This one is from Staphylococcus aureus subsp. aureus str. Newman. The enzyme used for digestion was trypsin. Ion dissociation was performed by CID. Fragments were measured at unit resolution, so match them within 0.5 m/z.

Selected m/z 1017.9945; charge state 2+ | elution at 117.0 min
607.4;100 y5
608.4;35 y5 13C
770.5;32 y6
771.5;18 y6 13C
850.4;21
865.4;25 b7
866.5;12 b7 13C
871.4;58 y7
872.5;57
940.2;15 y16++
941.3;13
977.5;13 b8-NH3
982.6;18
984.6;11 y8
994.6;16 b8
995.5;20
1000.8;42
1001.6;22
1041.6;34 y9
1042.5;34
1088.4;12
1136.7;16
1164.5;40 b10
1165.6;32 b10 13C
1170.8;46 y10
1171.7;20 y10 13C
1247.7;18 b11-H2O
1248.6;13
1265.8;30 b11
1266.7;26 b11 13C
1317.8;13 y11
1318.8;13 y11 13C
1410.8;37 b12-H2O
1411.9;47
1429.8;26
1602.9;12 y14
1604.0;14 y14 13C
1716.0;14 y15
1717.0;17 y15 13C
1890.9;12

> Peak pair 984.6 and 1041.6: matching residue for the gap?
Peak-to-peak difference 57.0; matches glycine (G), residue mass 57.0.

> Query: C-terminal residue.
K = lysine.

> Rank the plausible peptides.
[Carbamidomethyl]-VYLNGNFEGITYPESFK
Reliability: very likely
Other contenders: none